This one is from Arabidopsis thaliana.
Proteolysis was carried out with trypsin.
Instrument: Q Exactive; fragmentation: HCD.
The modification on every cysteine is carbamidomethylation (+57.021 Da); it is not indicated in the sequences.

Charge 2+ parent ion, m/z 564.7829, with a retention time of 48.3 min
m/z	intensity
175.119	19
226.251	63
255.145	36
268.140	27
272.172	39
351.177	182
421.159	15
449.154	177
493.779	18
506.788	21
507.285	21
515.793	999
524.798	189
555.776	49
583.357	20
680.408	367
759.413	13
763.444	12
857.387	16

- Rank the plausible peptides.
  [Gln->pyro-Glu]-QRT[Phospho]PPTLPR
Chance of being right: 0.99

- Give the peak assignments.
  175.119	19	y1
226.251	63	?
255.145	36	y2-NH3
268.140	27	b2
272.172	39	y2
351.177	182	b3-H3PO4
421.159	15	a3
449.154	177	b3
493.779	18	?
506.788	21	?
507.285	21	?
515.793	999	precursor-H3PO4 2+
524.798	189	?
555.776	49	precursor-H2O 2+
583.357	20	y5
680.408	367	y6
759.413	13	b7-H3PO4
763.444	12	y7-H3PO4
857.387	16	b7

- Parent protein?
  Serine/threonine-protein kinase Nek5 (NEK5, Q0WPH8), residues 504 to 512; it is shared, with other genes numbering 2.

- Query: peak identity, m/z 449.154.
  The ion b3 gives the peak at m/z 449.154; it corresponds to the first 3 residues (QRT), charge 1+.

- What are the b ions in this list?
  b2, b3 and b7.